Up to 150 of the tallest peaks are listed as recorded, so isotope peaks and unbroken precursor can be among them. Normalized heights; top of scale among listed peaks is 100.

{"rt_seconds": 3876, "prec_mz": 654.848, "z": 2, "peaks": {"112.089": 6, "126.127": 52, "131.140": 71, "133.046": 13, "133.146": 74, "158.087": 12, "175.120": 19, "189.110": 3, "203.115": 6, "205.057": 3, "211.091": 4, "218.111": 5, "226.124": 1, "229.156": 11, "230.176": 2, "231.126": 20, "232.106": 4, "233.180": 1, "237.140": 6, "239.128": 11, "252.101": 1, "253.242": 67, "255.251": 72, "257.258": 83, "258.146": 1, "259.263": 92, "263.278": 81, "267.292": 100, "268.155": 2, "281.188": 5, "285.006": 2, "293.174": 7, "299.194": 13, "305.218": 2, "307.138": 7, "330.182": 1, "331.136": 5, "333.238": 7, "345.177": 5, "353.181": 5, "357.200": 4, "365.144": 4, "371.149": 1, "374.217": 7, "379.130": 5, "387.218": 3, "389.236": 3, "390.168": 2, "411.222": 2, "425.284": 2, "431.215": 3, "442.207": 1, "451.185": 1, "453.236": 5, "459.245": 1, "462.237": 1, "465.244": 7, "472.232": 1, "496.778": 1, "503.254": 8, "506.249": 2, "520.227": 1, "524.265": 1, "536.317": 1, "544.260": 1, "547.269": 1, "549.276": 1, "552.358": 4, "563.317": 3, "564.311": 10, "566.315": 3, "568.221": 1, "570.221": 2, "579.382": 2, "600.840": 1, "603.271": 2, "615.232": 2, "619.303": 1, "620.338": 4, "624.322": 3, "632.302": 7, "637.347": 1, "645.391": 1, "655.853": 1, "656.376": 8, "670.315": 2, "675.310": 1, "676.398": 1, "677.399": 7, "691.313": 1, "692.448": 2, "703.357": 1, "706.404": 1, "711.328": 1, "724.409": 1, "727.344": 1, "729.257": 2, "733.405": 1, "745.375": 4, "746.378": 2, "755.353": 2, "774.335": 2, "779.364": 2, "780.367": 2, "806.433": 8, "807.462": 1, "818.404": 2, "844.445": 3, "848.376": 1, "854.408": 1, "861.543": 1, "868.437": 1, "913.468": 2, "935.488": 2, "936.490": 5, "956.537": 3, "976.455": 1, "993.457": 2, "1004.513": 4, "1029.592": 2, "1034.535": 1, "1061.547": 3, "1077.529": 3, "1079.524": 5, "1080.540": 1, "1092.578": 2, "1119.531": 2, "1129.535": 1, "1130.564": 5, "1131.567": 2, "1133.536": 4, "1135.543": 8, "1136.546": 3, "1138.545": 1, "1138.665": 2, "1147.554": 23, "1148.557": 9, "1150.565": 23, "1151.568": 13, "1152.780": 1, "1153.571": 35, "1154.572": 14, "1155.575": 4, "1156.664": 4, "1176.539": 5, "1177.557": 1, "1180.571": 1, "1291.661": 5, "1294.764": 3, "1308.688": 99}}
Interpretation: [+304.2071]-C[+57.0215]VLEEAQR
Match confidence: highly likely
Mods: a TMTpro tag on the N-terminus and carbamidomethylation on C1
Monoisotopic mass: 1307.6828 Da
Bonds covered: 6 of 7
Order not fixed by the main ion series: A6-Q7
Annotation:
- reporter ion, 126.127
- reporter ion, 131.140
- reporter ion, 133.146
- y1, 175.120
- y3, 374.217
- b1, 465.244
- y4, 503.254
- a2, 536.317
- b2, 564.311
- y5, 632.302
- b3, 677.399
- y6, 745.375
- y6+i, 746.378
- b4, 806.433
- y7, 844.445
- b5, 935.488
- precursor, 1308.688

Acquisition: Taxon: Cricetulus griseus. The proteins underwent trypsin digestion. Acquisition instrument: timsTOF Pro.